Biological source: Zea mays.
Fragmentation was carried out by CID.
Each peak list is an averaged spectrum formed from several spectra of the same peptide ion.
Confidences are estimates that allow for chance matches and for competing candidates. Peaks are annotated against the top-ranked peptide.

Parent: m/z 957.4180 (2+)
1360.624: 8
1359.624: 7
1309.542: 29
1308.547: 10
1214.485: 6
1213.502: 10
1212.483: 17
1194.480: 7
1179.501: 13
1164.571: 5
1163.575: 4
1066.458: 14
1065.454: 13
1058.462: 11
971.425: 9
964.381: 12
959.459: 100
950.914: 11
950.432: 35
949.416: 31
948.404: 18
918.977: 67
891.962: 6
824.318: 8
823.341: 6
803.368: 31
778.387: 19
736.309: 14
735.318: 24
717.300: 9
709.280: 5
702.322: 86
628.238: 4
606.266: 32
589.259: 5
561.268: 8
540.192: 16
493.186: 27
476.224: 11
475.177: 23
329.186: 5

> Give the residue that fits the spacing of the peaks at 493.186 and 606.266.
A residue mass of 113.084, that of leucine or isoleucine (L/I), matches the observed gap of 113.080.

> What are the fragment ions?
y6 (702.322), y8 (950.432), b5 (606.266), y7 (803.368), b11 (1309.542), b4 (493.186), b6 (735.318), b4-H2O (475.177), parent-H2O²⁺ (948.404), b10 (1212.483), y9 iso1 (1066.458), b6 iso1 (736.309), y9 (1065.454), y10 (1179.501), b8 (964.381), y4 (476.224), b10 iso1 (1213.502), y11 (1308.547), b6-H2O (717.300), b10-H2O (1194.480), b10 iso2 (1214.485), y3-H2O (329.186)

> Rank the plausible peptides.
ETFDIENDFTPEEEAK
Certainty: very strong

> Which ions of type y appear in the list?
y4, y6, y7, y8, y9, y10 and y11.